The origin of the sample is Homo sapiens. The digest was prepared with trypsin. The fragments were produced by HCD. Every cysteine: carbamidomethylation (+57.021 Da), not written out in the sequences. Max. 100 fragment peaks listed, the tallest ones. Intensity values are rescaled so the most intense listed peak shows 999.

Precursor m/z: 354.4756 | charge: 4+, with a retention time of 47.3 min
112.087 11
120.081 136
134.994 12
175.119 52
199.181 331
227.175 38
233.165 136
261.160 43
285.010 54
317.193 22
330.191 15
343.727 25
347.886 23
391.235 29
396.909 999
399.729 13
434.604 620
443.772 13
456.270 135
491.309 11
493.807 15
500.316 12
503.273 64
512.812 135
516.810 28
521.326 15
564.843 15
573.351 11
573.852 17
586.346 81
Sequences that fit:
1) LIFLLRRWAAR 99%
Modified residues: none
Error: +0.8 ppm
Protein's organism: Homo sapiens
Neutral mass: 1413.873 Da
Order taken from the database: L4-R6
Ions assigned: y9+++ (396.909), y10+++ (434.604), a2 (199.181), imm F (120.081), internal IF-CO (233.165), y7-NH3++ (456.270), y8-NH3++ (512.812), y9-NH3++ (586.346), y4 (503.273), y1 (175.119), internal IF (261.160), b2 (227.175), y8+++ (347.886), y3 (317.193), y5++ (330.191), y8++ (521.326), y6-NH3++ (399.729), imm R-NH3 (112.087)